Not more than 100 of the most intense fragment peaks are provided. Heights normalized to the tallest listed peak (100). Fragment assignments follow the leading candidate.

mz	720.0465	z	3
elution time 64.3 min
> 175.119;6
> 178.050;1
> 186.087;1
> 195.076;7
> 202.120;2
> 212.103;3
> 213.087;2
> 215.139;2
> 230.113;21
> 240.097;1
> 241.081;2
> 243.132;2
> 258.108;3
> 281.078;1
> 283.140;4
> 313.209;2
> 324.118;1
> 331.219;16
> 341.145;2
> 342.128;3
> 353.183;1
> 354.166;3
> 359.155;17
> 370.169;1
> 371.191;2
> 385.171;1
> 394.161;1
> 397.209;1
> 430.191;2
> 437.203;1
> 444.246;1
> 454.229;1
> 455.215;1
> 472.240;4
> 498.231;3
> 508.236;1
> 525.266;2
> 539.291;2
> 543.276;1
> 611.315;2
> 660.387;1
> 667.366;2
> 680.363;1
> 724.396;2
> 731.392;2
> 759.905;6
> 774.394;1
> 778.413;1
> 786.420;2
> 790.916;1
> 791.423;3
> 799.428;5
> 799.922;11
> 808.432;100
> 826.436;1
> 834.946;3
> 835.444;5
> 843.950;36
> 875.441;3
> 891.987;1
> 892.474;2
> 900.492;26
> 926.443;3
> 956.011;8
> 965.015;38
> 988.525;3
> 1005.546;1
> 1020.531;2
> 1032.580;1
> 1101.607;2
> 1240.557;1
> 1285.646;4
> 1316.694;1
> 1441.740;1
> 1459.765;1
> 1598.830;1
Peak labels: 175.119 = y1, 186.087 = GQ internal, 202.120 = a2, 212.103 = b2-H2O, 213.087 = b2-NH3, 215.139 = LT internal, 230.113 = b2, 240.097 = QE-H2O internal, 243.132 = EL internal, 258.108 = QE internal, 283.140 = PGQ internal, 313.209 = y2-H2O, 331.219 = y2, 341.145 = b3-H2O, 342.128 = b3-NH3, 353.183 = QEL-H2O internal, 359.155 = b3, 370.169 = PGQS internal, 371.191 = QEL internal, 444.246 = a4, 454.229 = b4-H2O, 455.215 = b4-NH3, 472.240 = b4, 498.231 = PGQSQ internal, 525.266 = b5-H2O, 543.276 = b5, 611.315 = PGQSQI internal, 667.366 = y11++, 731.392 = y12++, 759.905 = y13++, 774.394 = y6-NH3, 791.423 = y6, 799.428 = y14-H2O++, 799.922 = y14-NH3++, 808.432 = y14++, 834.946 = y15-H2O++, 835.444 = y15-NH3++, 843.950 = y15++, 875.441 = y7-NH3, 891.987 = y16-NH3++, 892.474 = y7, 900.492 = y16++, 956.011 = y17-H2O++, 965.015 = y17++, 988.525 = y8-NH3, 1005.546 = y8, 1020.531 = y18-NH3++, 1101.607 = y9-NH3, 1316.694 = y11-NH3, 1598.830 = y14-NH3
ID: TQELAPGQSQILTMTIDRR
Est. probability: 99%
Calculated mass: 2157.1212 Da
Bond coverage: 12 of 18
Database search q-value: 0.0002
Neutral mass: 2157.118 Da

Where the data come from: Derived from Segatella baroniae B14. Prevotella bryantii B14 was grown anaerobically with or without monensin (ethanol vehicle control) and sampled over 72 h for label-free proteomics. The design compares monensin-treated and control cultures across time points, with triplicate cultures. Sample conditions: strain: B14; material: cells; medium: M2-B. Proteins were cut into peptides with trypsin. Fragment spectra were generated by HCD and measured on Q Exactive HF.